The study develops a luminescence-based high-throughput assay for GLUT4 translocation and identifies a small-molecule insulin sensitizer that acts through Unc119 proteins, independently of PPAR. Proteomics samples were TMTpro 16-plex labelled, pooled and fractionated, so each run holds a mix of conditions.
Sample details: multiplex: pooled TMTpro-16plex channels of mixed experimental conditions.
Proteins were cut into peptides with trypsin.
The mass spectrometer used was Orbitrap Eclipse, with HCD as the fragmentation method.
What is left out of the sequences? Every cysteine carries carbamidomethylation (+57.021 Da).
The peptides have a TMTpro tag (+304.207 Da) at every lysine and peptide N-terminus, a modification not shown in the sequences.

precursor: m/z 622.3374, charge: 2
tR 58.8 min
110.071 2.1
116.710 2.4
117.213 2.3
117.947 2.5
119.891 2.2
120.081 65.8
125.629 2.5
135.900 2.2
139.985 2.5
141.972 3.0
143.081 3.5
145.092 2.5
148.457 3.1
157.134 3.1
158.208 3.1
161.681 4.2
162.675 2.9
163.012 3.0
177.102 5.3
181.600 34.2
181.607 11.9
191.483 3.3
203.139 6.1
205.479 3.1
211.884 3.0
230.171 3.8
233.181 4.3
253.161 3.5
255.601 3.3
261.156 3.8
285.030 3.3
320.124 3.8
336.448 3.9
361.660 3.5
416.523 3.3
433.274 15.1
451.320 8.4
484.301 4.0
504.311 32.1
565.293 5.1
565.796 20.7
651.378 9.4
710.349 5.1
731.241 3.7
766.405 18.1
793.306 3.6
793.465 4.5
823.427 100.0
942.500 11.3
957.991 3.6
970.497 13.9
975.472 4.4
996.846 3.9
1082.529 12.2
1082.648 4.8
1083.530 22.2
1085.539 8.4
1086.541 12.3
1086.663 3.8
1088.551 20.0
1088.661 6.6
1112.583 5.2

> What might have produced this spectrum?
QAFDGFAAL (secure, 99%)

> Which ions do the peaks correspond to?
- 823.427: b5
- 120.081: immonium F
- 504.311: b2
- 766.405: b4
- 433.274: b1
- 970.497: b6
- 942.500: a6
- 651.378: b3
- 203.139: y2
- 320.124: FDG internal
- 143.081: AA internal

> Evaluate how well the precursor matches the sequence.
Calc. m/z 622.3357, error +2.7 ppm.

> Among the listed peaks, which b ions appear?
b1, b2, b3, b4, b5 and b6.

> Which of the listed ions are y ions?
y2.

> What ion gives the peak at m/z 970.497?
At m/z 970.497: b6, corresponding to the first 6 residues (QAFDGF), charge 1+.